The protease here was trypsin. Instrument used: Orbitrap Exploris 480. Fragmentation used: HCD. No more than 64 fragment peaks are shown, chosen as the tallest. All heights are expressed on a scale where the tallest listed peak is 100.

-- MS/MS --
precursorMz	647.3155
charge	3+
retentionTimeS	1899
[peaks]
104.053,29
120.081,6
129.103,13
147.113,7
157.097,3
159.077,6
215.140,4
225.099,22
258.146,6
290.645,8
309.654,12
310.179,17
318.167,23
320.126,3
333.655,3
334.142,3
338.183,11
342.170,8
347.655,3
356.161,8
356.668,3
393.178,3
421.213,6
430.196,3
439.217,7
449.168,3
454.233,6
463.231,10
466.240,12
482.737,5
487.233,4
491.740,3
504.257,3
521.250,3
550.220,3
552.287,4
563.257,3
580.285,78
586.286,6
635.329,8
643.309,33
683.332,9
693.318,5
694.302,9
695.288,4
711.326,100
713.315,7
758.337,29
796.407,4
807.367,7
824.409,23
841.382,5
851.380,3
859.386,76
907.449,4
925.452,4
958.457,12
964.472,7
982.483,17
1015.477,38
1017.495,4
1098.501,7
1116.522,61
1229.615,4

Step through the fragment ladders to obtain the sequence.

The precursor at m/z 647.3155 with charge 3+ has a neutral mass of 1938.925 Da.

y ladder, starting at 19.018 for water plus a proton, read from the C-terminus:
y1 147.113: +128.095 = K
y2 310.179: +163.066 = Y
y3 439.217: +129.038 = E
y4 586.286: +147.069 = F
y5 643.309: +57.023 = G
y6 758.337: +115.028 = D
y7 859.386: +101.049 = T
y8 958.457: +99.071 = V
y9 1015.477: +57.020 = G
y10 1116.522: +101.045 = T
y11 1229.615: +113.093 = L/I
The gap from the last y ion to the whole peptide (MH+) is 710.32, which corresponds to an unresolved gap

b ladder, read from the N-terminal end, beginning with a proton (1.007):
b2 225.099: +224.092 = a gap that could be H + S
b3 338.183: +113.084 = L/I
b4 466.240: +128.057 = Q
b5 580.285: +114.045 = N
b6 711.326: +131.041 = M
b7 824.409: +113.083 = L/I
b8 925.452: +101.043 = T
b9 982.483: +57.031 = G

These singly charged ions give only part of the sequence: <224.092>LQNMLTGVTDGFEYK. L is written for L/I.

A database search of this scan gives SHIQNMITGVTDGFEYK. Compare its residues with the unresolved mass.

SH weighs 224.091, for the gap of 224.092.
Whole peptide: calculated 1938.915 Da, measured 1938.925.

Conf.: very high, 99%
Ions assigned: Imm-M 104.053, Imm-F 120.081, y1-H2O 129.103, y1 147.113, int GV 157.097, int TG 159.077, int IT 215.140, b2 225.099, int TGV 258.146, b5 2+ 290.645, y2 310.179, int DGF 320.126, int GFE 334.142, b3 338.183, b6-NH3 2+ 347.655, b6 2+ 356.161, y3-H2O 421.213, y7 2+ 430.196, y3 439.217, int DGFE 449.168, b8-H2O 2+ 454.233, b8 2+ 463.231, b4 466.240, b9-H2O 2+ 482.737, int IQNM 487.233, b9 2+ 491.740, a5 552.287, b5-NH3 563.257, b5 580.285, y4 586.286, y5 643.309, a6 683.332, b6-H2O 693.318, b6-NH3 694.302, b6 711.326, y6 758.337, b7 824.409, y7-H2O 841.382, y7 859.386, b8-H2O 907.449, b8 925.452, y8 958.457, b9-H2O 964.472, b9 982.483, y9 1015.477, y10-H2O 1098.501, y10 1116.522, y11 1229.615